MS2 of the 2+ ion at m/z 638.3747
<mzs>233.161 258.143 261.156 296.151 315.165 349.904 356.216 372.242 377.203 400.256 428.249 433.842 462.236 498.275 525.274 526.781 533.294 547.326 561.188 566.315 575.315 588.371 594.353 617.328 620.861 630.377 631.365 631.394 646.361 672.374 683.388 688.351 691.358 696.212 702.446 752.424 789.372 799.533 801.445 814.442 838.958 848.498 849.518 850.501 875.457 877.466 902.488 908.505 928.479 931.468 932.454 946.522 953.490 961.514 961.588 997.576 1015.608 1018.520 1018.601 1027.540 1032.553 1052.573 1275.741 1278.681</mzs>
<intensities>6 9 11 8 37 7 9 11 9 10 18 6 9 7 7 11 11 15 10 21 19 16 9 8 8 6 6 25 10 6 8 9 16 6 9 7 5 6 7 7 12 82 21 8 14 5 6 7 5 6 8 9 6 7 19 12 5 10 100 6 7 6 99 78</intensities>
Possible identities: {"GK(+72.02)GLFATQLIR": 0.75, "other": 0.25}
Neutral mass: 1274.735 Da
Fragment matches:
m/z 1018.601: y9
m/z 1275.741: parent
m/z 848.498: y7
m/z 315.165: b3
m/z 961.588: y8
m/z 575.315: b5
m/z 428.249: b4
m/z 547.326: a5
m/z 875.457: b8
m/z 400.256: a4
m/z 646.361: b6
m/z 258.143: b2

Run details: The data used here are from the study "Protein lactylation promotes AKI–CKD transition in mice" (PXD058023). The sample under study is from Mus musculus. Protein cleavage by trypsin. MS used: timsTOF Pro. Multiply charged fragments may be listed at their singly charged m/z, since the data were charge-deconvoluted.